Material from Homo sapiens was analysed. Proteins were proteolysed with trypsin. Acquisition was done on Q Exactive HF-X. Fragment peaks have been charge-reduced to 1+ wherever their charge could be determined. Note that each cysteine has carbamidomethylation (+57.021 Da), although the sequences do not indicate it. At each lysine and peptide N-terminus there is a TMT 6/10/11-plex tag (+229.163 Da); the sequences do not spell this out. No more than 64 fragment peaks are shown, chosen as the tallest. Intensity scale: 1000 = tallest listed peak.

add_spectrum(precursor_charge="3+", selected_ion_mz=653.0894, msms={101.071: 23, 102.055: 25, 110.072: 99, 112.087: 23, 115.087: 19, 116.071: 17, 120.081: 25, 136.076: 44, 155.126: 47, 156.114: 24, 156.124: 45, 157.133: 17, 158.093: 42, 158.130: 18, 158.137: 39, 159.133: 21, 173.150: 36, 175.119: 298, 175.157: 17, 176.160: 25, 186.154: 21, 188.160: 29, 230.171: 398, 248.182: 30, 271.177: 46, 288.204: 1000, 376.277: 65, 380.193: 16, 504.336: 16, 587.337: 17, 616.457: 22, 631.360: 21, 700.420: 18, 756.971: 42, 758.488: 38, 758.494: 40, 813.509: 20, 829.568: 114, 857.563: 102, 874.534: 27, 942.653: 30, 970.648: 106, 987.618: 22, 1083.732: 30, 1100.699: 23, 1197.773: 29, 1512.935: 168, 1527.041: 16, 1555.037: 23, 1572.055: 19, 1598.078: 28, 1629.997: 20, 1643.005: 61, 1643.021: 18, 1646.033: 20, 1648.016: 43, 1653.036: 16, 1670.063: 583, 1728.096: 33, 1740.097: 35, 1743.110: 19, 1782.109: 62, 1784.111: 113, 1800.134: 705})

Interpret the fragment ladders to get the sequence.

The neutral mass calculated from the precursor m/z 653.0894 and charge 3+ is 1956.246 Da.

With water plus a proton (19.018) as the starting point, the y ladder from the C-terminus reads:
y1 175.119: +156.101 = R
y2 288.204: +113.085 = L/I
y? 874.534: +586.330 = a gap, left open
y? 987.618: +113.084 = L/I
y? 1100.699: +113.081 = L/I
Remainder from the last y ion to MH+: 856.55 = a gap, left open

The b series goes from the N-terminus, and its starting value is a proton (1.007):
b? 758.494: +757.487 = a gap, left open
b? 857.563: +99.069 = V
b? 970.648: +113.085 = L/I
b? 1083.732: +113.084 = L/I
b? 1197.773: +114.041 = N
b? 1555.037: +357.264 = K(+229.16)
b? 1670.063: +115.026 = D
Whole peptide (MH+, less water) minus the last b ion: 269.18 = a gap that could be L/I + R

Reading, N- to C-terminus: <757.487>VLLNKDLR (unresolved stretches are given as masses). Any L could be I.

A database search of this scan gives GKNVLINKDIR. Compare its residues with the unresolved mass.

- (tmt)-GK(tmt)N: calculated 757.485, observed 757.487
Whole peptide: calculated 1956.245 Da, measured 1956.246.

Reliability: near certain
Marked peaks: 288.204 [y2]; 1670.063 [b9]; 230.171 [cleaved tag]; 175.119 [y1]; 829.568 [a4]; 970.648 [b5]; 857.563 [b4]; 271.177 [y2-NH3]; 158.093 [y1-NH3]; 758.494 [b3]; 942.653 [a5]; 1083.732 [b6]; 1197.773 [b7]; 874.534 [y5]; 1555.037 [b8]; 112.087 [imm. R-NH3]; 1100.699 [y7]; 987.618 [y6]; 616.457 [a2]; 700.420 [int INKD]; 587.337 [int NKD]; 1653.036 [b9-NH3]; 1527.041 [a8]